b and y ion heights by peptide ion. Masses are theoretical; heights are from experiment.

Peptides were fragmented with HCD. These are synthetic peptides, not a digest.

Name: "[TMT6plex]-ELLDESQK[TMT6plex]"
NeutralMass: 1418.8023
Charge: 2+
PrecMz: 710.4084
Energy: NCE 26
mz: [359.213, 376.276, 472.297, 585.381, 591.366, 700.408, 720.409, 829.450, 835.436, 916.482, 948.520, 1044.541, 1061.604]
rel_int: [37, 27, 27, 27, 26, 100, 95, 28, 34, 6, 28, 7, 19]
ann: ["b1", "y1", "b2", "b3", "y3", "b4", "y4", "b5", "y5", "b6", "y6", "b7", "y7"]

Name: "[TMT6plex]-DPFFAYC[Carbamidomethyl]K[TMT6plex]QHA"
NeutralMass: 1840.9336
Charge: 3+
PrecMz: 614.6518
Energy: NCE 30
mz: [227.114, 345.197, 355.172, 356.719, 436.734, 442.250, 518.266, 553.784, 589.318, 627.319, 700.853, 712.430, 736.387, 744.391, 749.379, 807.424, 808.421, 872.461, 970.487, 1035.524, 1106.561, 1130.518]
rel_int: [47, 40, 5, 5, 16, 6, 21, 8, 36, 3, 1, 12, 28, 46, 24, 41, 100, 12, 10, 7, 3, 2]
ann: ["y2", "b1", "y3", "y4 2+", "y5 2+", "b2", "y6 2+", "y7 2+", "b3", "y8 2+", "y9 2+", "y4", "b4", "b8 2+", "y10 2+", "b5", "b9 2+", "y5", "b6", "y6", "y7", "b7"]

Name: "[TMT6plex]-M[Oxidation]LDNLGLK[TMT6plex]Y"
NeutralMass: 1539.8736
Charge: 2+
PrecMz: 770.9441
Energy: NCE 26
mz: [377.206, 490.290, 539.339, 605.317, 652.423, 680.407, 709.445, 719.360, 822.529, 832.444, 889.465, 936.572, 1002.549, 1051.599, 1164.683]
rel_int: [26, 7, 26, 67, 6, 83, 46, 10, 15, 17, 7, 100, 14, 21, 23]
ann: ["b1", "b2", "y2", "b3", "y3", "b8 2+", "y4", "b4", "y5", "b5", "b6", "y6", "b7", "y7", "y8"]

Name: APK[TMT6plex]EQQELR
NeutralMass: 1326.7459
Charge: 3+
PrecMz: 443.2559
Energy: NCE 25
mz: [169.097, 175.119, 263.681, 288.203, 328.202, 392.232, 401.706, 417.246, 456.261, 520.782, 526.355, 545.304, 577.324, 580.335, 628.862, 655.398, 673.363, 783.456, 802.405]
rel_int: [21, 35, 32, 50, 26, 38, 3, 38, 12, 26, 15, 97, 3, 100, 38, 15, 50, 3, 35]
ann: ["b2", "y1", "b3 2+", "y2", "b4 2+", "b5 2+", "y6 2+", "y3", "b6 2+", "b7 2+", "b3", "y4", "b8 2+", "y7 2+", "y8 2+", "b4", "y5", "b5", "y6"]

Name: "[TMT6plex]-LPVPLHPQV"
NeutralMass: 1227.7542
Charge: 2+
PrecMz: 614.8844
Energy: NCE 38
mz: [246.145, 343.198, 343.254, 440.307, 443.789, 480.257, 492.316, 539.375, 556.345, 636.428, 690.393, 749.512, 886.571]
rel_int: [18, 100, 66, 8, 12, 4, 2, 62, 5, 4, 6, 55, 23]
ann: ["y2", "y3", "b1", "b2", "b6 2+", "y4", "b7 2+", "b3", "b8 2+", "b4", "y6", "b5", "b6"]

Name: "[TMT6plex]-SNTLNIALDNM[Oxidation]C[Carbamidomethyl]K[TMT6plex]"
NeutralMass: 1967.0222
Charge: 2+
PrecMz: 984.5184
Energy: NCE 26
mz: [317.202, 376.276, 431.245, 532.293, 536.306, 645.377, 683.342, 759.420, 797.385, 872.504, 912.412, 943.541, 1025.496, 1056.625, 1096.533, 1171.652, 1209.617, 1285.695, 1323.660, 1432.730, 1436.744, 1537.792, 1592.761, 1651.834]
rel_int: [17, 25, 17, 32, 20, 47, 9, 59, 90, 86, 32, 95, 32, 37, 61, 100, 16, 11, 28, 6, 11, 6, 4, 3]
ann: ["b1", "y1", "b2", "b3", "y2", "b4", "y3", "b5", "y4", "b6", "y5", "b7", "y6", "b8", "y7", "b9", "y8", "b10", "y9", "b11", "y10", "y11", "b12", "y12"]

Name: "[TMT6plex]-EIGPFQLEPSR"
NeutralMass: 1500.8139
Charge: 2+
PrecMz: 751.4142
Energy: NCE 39
mz: [175.119, 262.151, 359.204, 472.297, 488.246, 529.318, 601.330, 626.371, 729.389, 773.440, 876.457, 901.498, 973.510, 1014.582, 1030.532, 1143.616]
rel_int: [21, 3, 100, 20, 5, 24, 5, 1, 3, 11, 2, 18, 7, 8, 19, 28]
ann: ["y1", "y2", "y3", "b2", "y4", "b3", "y5", "b4", "y6", "b5", "y7", "b6", "y8", "b7", "y9", "y10"]

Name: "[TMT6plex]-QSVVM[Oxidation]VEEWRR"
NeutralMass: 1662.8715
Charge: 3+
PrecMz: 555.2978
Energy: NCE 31
mz: [166.114, 175.119, 259.153, 323.675, 331.220, 358.229, 388.196, 437.730, 445.261, 517.299, 544.329, 643.398, 646.342, 653.832, 745.387, 775.385, 790.433, 874.453, 889.501, 1018.544, 1147.587]
rel_int: [4, 95, 85, 47, 6, 19, 6, 13, 34, 11, 100, 86, 14, 6, 44, 10, 25, 9, 6, 9, 13]
ann: ["y2 2+", "y1", "y3 2+", "y4 2+", "y2", "b1", "y5 2+", "y6 2+", "b2", "y3", "b3", "b4", "y4", "y10 2+", "b10 2+", "y5", "b5", "y6", "b6", "b7", "b8"]

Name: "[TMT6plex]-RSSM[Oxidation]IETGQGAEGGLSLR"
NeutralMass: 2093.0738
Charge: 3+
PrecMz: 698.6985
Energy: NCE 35
mz: [175.119, 193.639, 237.155, 280.671, 288.203, 354.189, 375.235, 386.271, 410.731, 475.252, 488.319, 525.776, 545.341, 554.287, 560.335, 602.362, 618.316, 646.827, 682.346, 707.371, 731.405, 746.867, 775.378, 802.442, 803.888, 820.455, 859.463, 949.497, 960.488, 987.522, 1044.543, 1050.545, 1107.567, 1145.591, 1274.634, 1387.718]
rel_int: [34, 3, 3, 4, 7, 11, 13, 3, 3, 22, 5, 7, 13, 7, 4, 73, 14, 15, 9, 4, 46, 6, 3, 30, 9, 3, 100, 6, 4, 16, 43, 3, 5, 33, 11, 4]
ann: ["y1", "b1 2+", "b2 2+", "b3 2+", "y2", "b4 2+", "y3", "b1", "b5 2+", "b6 2+", "y4", "b7 2+", "y5", "b8 2+", "b3", "y6", "b9 2+", "b10 2+", "b11 2+", "b4", "y7", "b12 2+", "b13 2+", "y8", "b14 2+", "b5", "y9", "b6", "b17 2+", "y10", "y11", "b7", "b8", "y12", "y13", "y14"]

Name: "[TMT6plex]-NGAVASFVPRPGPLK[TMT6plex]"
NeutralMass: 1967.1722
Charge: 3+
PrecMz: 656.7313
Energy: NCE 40
mz: [293.710, 344.213, 370.747, 376.276, 401.235, 472.272, 489.360, 497.324, 546.858, 571.340, 586.413, 614.854, 642.377, 643.434, 663.908, 691.891, 699.427, 729.409, 740.487, 748.961, 784.480, 796.959, 812.990, 876.478, 975.546, 993.641, 1072.599, 1092.709, 1239.777, 1326.810, 1397.847]
rel_int: [12, 25, 9, 100, 21, 45, 13, 17, 5, 42, 23, 10, 38, 20, 8, 4, 14, 52, 98, 12, 9, 6, 17, 41, 26, 25, 8, 8, 9, 13, 15]
ann: ["y3 2+", "b1", "y5 2+", "y1", "b2", "b3", "y2", "y7 2+", "y8 2+", "b4", "y3", "b10 2+", "b5", "y4", "y10 2+", "b12 2+", "y11 2+", "b6", "y5", "y12 2+", "y13 2+", "b14 2+", "y14 2+", "b7", "b8", "y7", "b9", "y8", "y9", "y10", "y11"]

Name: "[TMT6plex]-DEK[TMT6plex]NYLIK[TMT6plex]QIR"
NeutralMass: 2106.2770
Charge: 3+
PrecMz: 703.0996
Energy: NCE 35
mz: [175.119, 288.203, 345.197, 387.263, 416.262, 443.805, 473.274, 474.240, 500.347, 554.806, 581.879, 611.348, 667.890, 773.519, 817.530, 831.498, 846.519, 882.051, 886.604, 910.548, 967.090, 999.688, 1108.604, 1162.751, 1221.688, 1276.794, 1334.772]
rel_int: [100, 11, 57, 4, 18, 4, 17, 21, 6, 32, 8, 33, 18, 17, 15, 4, 12, 33, 14, 16, 76, 11, 5, 6, 6, 5, 6]
ann: ["y1", "y2", "b1", "y4 2+", "y3", "y5 2+", "b4 2+", "b2", "y6 2+", "b5 2+", "y7 2+", "b6 2+", "b7 2+", "y4", "y9 2+", "b3", "b8 2+", "y10 2+", "y5", "b9 2+", "b10 2+", "y6", "b5", "y7", "b6", "y8", "b7"]

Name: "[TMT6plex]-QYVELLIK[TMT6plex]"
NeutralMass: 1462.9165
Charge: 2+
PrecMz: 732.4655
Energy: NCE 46
mz: [358.229, 376.276, 489.360, 521.292, 602.444, 620.361, 715.528, 749.403, 844.570, 862.487, 943.639, 975.571, 1106.702]
rel_int: [100, 51, 24, 68, 14, 37, 7, 81, 5, 26, 2, 6, 2]
ann: ["b1", "y1", "y2", "b2", "y3", "b3", "y4", "b4", "y5", "b5", "y6", "b6", "y7"]

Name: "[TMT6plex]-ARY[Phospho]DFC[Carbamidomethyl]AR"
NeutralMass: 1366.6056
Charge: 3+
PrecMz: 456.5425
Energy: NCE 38
mz: [175.119, 203.597, 229.158, 246.156, 277.131, 301.207, 350.673, 406.187, 408.186, 481.720, 534.210, 553.255, 561.736, 668.282, 815.365, 911.312]
rel_int: [53, 3, 14, 27, 1, 7, 4, 43, 100, 13, 3, 58, 20, 13, 1, 6]
ann: ["y1", "y3 2+", "b2 2+", "y2", "y4 2+", "b1", "b3 2+", "y3", "b4 2+", "b5 2+", "y7 2+", "y4", "b6 2+", "y5", "b4", "y6"]

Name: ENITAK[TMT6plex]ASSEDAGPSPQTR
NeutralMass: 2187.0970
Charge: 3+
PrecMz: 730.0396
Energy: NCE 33
mz: [175.119, 244.093, 276.167, 343.185, 357.177, 443.763, 458.225, 501.278, 588.310, 685.363, 742.384, 813.421, 830.429, 865.947, 916.471, 928.448, 973.013, 1057.491, 1144.523, 1231.555, 1302.592]
rel_int: [9, 83, 2, 15, 13, 7, 4, 35, 11, 70, 83, 61, 39, 50, 100, 33, 22, 17, 28, 20, 17]
ann: ["y1", "b2", "y2", "y6 2+", "b3", "b6 2+", "b4", "y4", "y5", "y6", "y7", "y8", "y14 2+", "y15 2+", "y16 2+", "y9", "y17 2+", "y10", "y11", "y12", "y13"]